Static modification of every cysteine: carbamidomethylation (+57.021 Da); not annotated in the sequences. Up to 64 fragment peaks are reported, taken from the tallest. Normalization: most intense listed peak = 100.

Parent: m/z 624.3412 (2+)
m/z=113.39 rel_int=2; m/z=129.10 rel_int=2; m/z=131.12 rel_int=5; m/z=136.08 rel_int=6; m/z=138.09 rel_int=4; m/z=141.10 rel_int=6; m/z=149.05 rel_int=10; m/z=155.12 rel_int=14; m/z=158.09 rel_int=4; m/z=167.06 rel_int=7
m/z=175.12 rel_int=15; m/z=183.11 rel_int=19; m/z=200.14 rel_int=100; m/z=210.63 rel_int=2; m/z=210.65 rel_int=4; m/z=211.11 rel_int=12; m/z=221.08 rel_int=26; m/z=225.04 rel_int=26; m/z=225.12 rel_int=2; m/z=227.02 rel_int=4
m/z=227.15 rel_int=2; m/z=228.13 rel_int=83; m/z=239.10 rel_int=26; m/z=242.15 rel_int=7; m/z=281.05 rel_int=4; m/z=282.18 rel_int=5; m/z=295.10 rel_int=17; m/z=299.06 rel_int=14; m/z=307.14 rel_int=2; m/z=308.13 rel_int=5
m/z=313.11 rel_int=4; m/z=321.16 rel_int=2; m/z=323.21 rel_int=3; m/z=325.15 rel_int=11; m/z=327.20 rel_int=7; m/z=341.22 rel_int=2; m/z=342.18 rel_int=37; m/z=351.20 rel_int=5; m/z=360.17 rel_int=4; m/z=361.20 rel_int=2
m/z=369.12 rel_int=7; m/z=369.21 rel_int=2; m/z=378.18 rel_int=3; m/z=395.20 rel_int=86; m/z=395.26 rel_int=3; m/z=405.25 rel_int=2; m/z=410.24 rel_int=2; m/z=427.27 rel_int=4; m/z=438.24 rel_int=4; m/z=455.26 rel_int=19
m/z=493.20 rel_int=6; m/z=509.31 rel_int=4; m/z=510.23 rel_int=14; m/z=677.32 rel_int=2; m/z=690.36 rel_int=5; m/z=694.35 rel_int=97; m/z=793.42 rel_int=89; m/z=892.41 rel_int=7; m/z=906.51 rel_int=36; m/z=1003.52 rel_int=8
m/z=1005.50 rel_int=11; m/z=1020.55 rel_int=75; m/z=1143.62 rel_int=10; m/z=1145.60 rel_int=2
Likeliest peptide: NLNLVAIDGYR, 99%
PTMs: none | Calculated monoisotopic mass: 1246.6670 Da | Error: +0.7 ppm | Intensity explained: 72% | Protein match: Beta sliding clamp (dnaN, Q18C88) | Protein positions: 165-175 | Measured neutral mass: 1246.668 Da | Order not fixed by the main ion series: N1-L2, A6-I7, G9-Y10
Explained peaks:
- immonium Y, 136.08
- y1-NH3, 158.09
- y1, 175.12
- a2, 200.14
- b2-NH3, 211.11
- b2, 228.13
- y2-NH3, 321.16
- b3-NH3, 325.15
- NLV internal, 327.20
- LNL internal, 341.22
- b3, 342.18
- y3-NH3, 378.18
- y3, 395.20
- a4, 427.27
- b4-NH3, 438.24
- b4, 455.26
- y4-NH3, 493.20
- y4, 510.23
- y6-NH3, 677.32
- y6, 694.35
- y7, 793.42
- y8, 906.51
- y9-NH3, 1003.52
- y9, 1020.55

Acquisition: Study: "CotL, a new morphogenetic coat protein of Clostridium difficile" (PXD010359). Derived from Clostridioides difficile 630. Experimental condition: strain: 630; material: spores; extract: total spore proteins, urea 8 M. Cleaved with trypsin. The instrument was Q Exactive HF, and the fragmentation method was HCD.